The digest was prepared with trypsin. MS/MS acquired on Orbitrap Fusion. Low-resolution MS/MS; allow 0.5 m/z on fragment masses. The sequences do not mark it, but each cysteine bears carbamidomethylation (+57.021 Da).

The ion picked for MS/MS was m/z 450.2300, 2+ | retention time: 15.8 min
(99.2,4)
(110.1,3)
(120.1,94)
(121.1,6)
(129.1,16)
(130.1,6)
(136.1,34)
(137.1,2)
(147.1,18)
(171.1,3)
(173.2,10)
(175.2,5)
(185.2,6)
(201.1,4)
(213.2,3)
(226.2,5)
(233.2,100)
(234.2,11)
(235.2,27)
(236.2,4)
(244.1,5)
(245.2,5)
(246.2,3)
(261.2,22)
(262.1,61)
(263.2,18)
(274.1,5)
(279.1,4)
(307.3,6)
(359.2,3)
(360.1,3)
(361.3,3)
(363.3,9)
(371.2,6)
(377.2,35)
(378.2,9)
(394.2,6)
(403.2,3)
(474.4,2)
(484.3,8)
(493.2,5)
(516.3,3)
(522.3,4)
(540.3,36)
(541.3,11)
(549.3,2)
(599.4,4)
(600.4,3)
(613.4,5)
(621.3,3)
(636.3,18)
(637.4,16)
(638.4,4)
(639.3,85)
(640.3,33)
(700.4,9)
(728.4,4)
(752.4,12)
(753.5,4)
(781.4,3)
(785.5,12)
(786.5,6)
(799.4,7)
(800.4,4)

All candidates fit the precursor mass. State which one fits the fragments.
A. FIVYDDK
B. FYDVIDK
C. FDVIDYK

A: FIVYDDK. Matched ions (b and y): 9 for A, 6 for B and 5 for C.

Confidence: 99%
Annotated peaks:
233.2 a2
639.3 y5
262.1 y2
540.3 y4
377.2 y3
136.1 imm(Y)
640.3 y5 isotope
261.2 b2
147.1 y1
129.1 y1-H2O
752.4 y6
541.3 y4 isotope
378.2 y3 isotope
245.2 y2-NH3
522.3 y4-H2O
359.2 y3-H2O